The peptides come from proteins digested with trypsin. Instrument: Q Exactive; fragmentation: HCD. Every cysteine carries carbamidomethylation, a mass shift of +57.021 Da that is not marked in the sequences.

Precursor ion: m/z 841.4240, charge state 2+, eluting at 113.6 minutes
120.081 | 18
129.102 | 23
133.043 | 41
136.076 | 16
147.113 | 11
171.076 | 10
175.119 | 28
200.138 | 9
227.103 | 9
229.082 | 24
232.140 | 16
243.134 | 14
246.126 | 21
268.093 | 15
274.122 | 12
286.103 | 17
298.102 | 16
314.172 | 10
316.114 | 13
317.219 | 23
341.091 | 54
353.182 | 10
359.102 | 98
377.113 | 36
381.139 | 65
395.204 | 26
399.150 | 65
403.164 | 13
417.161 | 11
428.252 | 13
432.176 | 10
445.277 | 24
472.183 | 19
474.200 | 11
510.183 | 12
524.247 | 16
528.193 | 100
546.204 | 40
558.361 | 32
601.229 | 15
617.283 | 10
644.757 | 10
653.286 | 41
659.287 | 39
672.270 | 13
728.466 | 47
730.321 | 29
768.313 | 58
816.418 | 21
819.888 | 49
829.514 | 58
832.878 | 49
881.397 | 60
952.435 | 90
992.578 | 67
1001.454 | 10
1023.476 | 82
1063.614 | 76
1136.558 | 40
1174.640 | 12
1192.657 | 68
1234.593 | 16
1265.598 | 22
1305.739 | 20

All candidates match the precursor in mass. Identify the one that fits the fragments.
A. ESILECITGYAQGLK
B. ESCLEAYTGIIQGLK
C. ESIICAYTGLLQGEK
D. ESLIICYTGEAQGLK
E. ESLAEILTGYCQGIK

B, peptide ESCLEAYTGIIQGLK. Count of matched b and y ions: 3 for A, 11 for B, 1 for C, 3 for D and 3 for E.

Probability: 99%
Assigned peaks:
- y1-18, 129.102
- C(cam) immonium, 133.043
- Y immonium, 136.076
- y1, 147.113
- int. LEA, 314.172
- y3, 317.219
- b3-18, 359.102
- b3, 377.113
- int. CLE, 403.164
- y4-17, 428.252
- y4, 445.277
- b4-18, 472.183
- int. CLEA, 474.200
- y5, 558.361
- b5-18, 601.229
- b6-18, 672.270
- y7, 728.466
- y8, 829.514
- y9, 992.578
- y10, 1063.614
- y11-18, 1174.640
- y11, 1192.657
- y12, 1305.739